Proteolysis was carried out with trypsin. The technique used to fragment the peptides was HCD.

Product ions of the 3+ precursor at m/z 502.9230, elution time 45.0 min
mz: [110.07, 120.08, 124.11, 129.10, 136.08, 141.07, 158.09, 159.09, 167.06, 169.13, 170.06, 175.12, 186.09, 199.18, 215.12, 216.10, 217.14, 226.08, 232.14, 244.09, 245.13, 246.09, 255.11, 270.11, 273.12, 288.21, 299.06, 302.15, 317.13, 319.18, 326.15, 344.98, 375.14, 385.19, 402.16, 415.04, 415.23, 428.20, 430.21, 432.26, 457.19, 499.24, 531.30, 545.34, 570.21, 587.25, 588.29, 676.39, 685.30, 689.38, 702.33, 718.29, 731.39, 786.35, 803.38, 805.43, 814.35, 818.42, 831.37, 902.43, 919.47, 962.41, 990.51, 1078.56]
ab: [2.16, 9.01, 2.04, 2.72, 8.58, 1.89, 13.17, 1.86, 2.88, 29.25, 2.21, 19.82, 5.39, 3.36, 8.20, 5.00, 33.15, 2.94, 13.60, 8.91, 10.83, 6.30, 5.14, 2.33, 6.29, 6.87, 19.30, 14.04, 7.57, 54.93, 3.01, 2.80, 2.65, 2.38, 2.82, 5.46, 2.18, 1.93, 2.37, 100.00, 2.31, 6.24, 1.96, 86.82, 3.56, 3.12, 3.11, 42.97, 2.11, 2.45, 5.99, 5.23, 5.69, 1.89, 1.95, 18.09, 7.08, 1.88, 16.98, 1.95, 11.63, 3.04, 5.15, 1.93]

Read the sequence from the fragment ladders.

The uncharged mass of the precursor at m/z 502.9230 (3+) is 1505.747 Da.

y series read C-terminus first; origin at water plus a proton (19.018):
y1 175.12: +156.10 = R
y2 232.14: +57.02 = G
y3 319.18: +87.04 = S
y4 432.26: +113.08 = L/I
y5 545.34: +113.08 = L/I
y6 676.39: +131.05 = M
y7 805.43: +129.04 = E
y8 919.47: +114.04 = N
y9 990.51: +71.04 = A
Interval from the last y ion to the full peptide (MH+): 516.24 = a stretch that the mass alone does not identify

Beginning at a proton (1.007), read the b ions from the N-terminus:
b2 245.13: +244.12 = possibly F + P, or L/I + M (order not shown)
b ion 430.21: +185.08 = possibly A + N, or G + Q (order not shown)
b ion 588.29: +158.08 = possibly A + S, or G + T (order not shown)
b ion 702.33: +114.04 = N
b ion 831.37: +129.04 = E
b ion 962.41: +131.04 = M

b 430.21 plus y 990.51 differs from the neutral mass plus two protons by 87.04 = S

So far the sequence reads <gap 244.12><gap 185.08>SANEMLLSGR, with masses in place of the unread parts. L = Leu or Ile.

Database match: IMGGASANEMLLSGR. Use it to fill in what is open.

IM accounts for the 244.12 gap (calc. 244.125).
GGA accounts for the 185.08 gap (calc. 185.080).
Its calculated mass is 1505.733 Da, and the precursor gives 1505.747.

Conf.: 99%
Identified fragments:
ion	m/z
y1 +R	175.12
y2 +G	232.14
y3 +S	319.18
y4 +L	432.26
y5 +L	545.34
y6 +M	676.39
y7 +E	805.43
y8 +N	919.47
y9 +A	990.51
b2 +IM	245.13
b5 +GGA	430.21
b7 +SA	588.29
b8 +N	702.33
b9 +E	831.37
b10 +M	962.41
y1-NH3	158.09
y2-NH3	215.12
y3-NH3	302.15
y4-NH3	415.23
b6-H2O	499.24
b8-NH3	685.30
b9-NH3	814.35
a2	217.14
a9	803.38
internal AN	186.09
internal GAS	216.10
internal NE-H2O	226.08
internal NE	244.09
internal MGG	246.09
internal SAN-H2O	255.11
internal SAN	273.12
internal MGGA	317.13
internal NEM	375.14
internal SANE	402.16